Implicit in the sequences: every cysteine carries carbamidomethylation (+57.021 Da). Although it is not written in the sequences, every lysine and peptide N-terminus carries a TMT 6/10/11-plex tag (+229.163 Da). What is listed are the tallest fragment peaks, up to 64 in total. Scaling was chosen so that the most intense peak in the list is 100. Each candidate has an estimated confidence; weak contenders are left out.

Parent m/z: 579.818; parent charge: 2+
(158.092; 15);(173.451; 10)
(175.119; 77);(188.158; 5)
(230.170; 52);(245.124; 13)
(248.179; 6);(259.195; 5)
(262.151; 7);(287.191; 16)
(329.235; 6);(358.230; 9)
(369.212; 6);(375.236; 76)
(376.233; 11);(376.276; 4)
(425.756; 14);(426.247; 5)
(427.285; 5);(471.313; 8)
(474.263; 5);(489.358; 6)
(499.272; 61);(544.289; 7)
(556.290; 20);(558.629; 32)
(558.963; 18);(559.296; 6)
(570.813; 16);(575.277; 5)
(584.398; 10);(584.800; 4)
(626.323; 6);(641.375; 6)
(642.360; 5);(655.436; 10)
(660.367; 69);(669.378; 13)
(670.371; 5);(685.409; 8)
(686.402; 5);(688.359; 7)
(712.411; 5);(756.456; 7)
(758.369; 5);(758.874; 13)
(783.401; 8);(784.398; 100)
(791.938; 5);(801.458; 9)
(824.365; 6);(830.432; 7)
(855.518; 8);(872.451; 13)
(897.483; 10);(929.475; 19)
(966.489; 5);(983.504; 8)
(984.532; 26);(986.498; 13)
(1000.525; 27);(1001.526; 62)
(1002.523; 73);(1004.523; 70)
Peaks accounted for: 158.092: y1-NH3, 175.119: y1, 230.170: cleaved tag, 245.124: y2-NH3, 259.195: a1, 262.151: y2, 287.191: b1, 375.236: y3, 499.272: b3, 556.290: b4, 570.813: parent-H2O++, 642.360: y6-H2O, 660.367: y6, 669.378: b5, 758.369: y7-NH3, 784.398: b6, 872.451: y8, 897.483: b7, 984.532: b8
Top candidate: GPN[+0.9840]GLDLSR
Est. probability: 0.99
Mods: deamidation on N3
Matched intensity: 51%
Backbone bonds with an ion: 7 of 8
Taxon: Arabidopsis thaliana
Order not shown by the fragments: P2-N3

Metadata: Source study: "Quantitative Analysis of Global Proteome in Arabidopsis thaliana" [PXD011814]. Material from Arabidopsis thaliana was analysed. Protein cleavage by trypsin. Setup: Q Exactive, HCD.